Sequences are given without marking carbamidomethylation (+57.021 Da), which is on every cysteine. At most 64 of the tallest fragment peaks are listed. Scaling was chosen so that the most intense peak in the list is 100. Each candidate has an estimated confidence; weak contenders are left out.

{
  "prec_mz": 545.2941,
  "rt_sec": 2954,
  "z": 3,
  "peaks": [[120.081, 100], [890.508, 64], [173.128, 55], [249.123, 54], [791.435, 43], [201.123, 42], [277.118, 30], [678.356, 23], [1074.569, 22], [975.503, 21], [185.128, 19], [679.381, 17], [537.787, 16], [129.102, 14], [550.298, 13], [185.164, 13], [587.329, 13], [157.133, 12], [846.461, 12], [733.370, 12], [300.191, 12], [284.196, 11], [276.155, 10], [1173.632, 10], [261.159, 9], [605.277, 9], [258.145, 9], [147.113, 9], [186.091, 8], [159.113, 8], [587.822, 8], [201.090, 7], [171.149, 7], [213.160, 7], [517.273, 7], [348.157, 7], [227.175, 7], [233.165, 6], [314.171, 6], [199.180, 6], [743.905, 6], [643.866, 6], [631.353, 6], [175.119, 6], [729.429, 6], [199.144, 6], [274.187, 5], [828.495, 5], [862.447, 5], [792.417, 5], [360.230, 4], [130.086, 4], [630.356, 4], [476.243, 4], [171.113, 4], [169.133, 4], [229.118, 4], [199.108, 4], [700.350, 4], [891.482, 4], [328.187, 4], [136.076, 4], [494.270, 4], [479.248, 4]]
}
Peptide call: FDALLVELKEAEQ(deam)K (confidence 99%)
Elemental formula: C74H120N16O25
Explained intensity: 28%
Bonds covered: 8 of 13
Precursor neutral mass: 1632.860 Da
Ions assigned: Imm-F 120.081 | y9 1074.569 | y8 975.503 | y9++ 537.787 | y1-H2O 129.102 | y7 846.461 | y6 733.370 | y2 276.155 | y5 605.277 | y2-H2O 258.145 | y1 147.113 | y13++ 743.905 | y1-NH3 130.086 | y8-H2O++ 479.248

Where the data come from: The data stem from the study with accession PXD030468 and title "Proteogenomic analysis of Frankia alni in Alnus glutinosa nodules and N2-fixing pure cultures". Sample details: organism: Frankia alni; strain: ACN14a. The digest was prepared with trypsin. Instrument | Q Exactive HF.